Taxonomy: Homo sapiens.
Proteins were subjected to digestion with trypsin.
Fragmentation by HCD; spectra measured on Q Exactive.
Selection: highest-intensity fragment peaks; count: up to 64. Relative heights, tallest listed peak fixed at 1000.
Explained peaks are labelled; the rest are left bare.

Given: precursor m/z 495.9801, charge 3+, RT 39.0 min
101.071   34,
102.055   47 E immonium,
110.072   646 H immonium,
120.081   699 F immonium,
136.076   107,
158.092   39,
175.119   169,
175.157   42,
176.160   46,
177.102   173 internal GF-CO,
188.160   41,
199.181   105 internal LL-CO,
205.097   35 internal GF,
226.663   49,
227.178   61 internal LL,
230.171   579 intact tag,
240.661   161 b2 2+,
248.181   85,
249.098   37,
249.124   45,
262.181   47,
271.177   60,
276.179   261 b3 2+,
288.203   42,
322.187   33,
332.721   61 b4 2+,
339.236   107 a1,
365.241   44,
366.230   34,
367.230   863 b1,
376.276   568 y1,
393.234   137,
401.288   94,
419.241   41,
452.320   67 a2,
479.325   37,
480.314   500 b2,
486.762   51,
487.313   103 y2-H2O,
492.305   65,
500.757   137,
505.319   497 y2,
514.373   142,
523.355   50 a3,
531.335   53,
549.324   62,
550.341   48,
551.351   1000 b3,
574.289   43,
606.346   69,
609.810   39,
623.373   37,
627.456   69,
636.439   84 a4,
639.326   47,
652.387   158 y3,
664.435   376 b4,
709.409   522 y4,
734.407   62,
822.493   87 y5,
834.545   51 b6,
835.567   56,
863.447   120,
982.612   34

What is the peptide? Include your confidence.
1. [TMT6plex]-HIALLGFEK[TMT6plex] [confident]
Probable second peptide in the scan: [TMT6plex]-YVGGQEHFAHLLILR (4+), giving y1 175.12, y2 288.20, y3 401.29, b2 492.31, y4 514.37, b3 549.32, b4 606.35, y5 627.46, b5 734.41, b6 863.45